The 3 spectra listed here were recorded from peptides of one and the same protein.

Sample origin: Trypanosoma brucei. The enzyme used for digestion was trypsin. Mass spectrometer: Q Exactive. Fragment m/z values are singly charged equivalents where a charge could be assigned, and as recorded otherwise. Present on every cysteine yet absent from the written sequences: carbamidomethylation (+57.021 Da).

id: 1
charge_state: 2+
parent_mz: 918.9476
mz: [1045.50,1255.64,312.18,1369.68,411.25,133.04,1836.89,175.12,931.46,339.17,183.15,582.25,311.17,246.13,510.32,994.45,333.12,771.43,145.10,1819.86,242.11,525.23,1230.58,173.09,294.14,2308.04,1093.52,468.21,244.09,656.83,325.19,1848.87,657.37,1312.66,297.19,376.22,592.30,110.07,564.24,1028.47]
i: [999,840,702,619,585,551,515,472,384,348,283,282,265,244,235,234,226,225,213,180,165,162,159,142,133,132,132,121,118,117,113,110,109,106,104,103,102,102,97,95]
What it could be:
1. (pyro)-QNLEGGPINCNFVVHR, 0.99
Matched peaks: 1045.50 -> y8; 1255.64 -> y10; 312.18 -> y2; 1369.68 -> y12; 411.25 -> y3; 133.04 -> Imm-C(cam); 1836.89 -> precursor; 175.12 -> y1; 931.46 -> y7; 339.17 -> b3; 582.25 -> b6; 311.17 -> a3; 510.32 -> y4; 771.43 -> y6; 525.23 -> b5; 468.21 -> b4; 244.09 -> int EGG; 656.83 -> y11++; 325.19 -> int PIN; 1312.66 -> y11; 110.07 -> Imm-H; 564.24 -> b6-H2O; 1028.47 -> y8-NH3

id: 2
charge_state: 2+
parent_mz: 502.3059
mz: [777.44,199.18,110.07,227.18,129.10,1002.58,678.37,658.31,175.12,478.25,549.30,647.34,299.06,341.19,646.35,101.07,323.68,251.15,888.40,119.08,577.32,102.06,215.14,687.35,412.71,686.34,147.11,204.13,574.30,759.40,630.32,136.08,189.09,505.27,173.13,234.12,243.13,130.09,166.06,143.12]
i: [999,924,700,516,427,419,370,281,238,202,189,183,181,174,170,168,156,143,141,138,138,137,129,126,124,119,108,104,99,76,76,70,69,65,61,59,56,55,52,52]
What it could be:
1. LIVTVHHGK, 0.99
Matched peaks: 777.44 -> y7; 199.18 -> a2; 110.07 -> Imm-H; 227.18 -> b2; 129.10 -> y1-H2O; 678.37 -> y6; 478.25 -> y4; 341.19 -> y3; 577.32 -> y5; 147.11 -> y1; 204.13 -> y2; 130.09 -> y1-NH3

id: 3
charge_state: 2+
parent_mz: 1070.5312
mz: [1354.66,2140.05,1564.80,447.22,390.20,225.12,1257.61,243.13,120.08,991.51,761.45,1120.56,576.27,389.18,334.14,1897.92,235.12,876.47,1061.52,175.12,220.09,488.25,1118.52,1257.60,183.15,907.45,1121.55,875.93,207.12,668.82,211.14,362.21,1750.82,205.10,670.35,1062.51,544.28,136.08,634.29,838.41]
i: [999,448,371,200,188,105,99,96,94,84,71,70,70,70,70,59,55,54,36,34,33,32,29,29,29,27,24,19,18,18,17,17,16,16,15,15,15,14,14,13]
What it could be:
1. (ac)-SIFGEPLPHEDDTATSLIR, 0.99
Matched peaks: 1354.66 -> y12; 2140.05 -> precursor; 1564.80 -> y14; 447.22 -> b4; 390.20 -> b3; 225.12 -> b2-H2O; 1257.61 -> y11; 243.13 -> b2; 120.08 -> Imm-F; 991.51 -> y9; 761.45 -> y7; 576.27 -> b5; 334.14 -> int FGE; 1897.92 -> y17; 235.12 -> int PH; 876.47 -> y8; 1061.52 -> precursor-H2O++; 175.12 -> y1; 183.15 -> int PL-CO; 875.93 -> y16++; 207.12 -> int PH-CO; 668.82 -> y12-H2O++; 211.14 -> int PL; 362.21 -> a3; 205.10 -> int FG; 838.41 -> y15-H2O++

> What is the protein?
C2 domain-containing protein (Tb07.28B13.500, Q57WH0).

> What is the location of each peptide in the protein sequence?
SIFGEPLPHEDDTATSLIR (2-20), LIVTVHHGK (130-138), QNLEGGPINCNFVVHR (271-286).

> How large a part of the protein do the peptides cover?
4% coverage, from 44 of 1241 residues.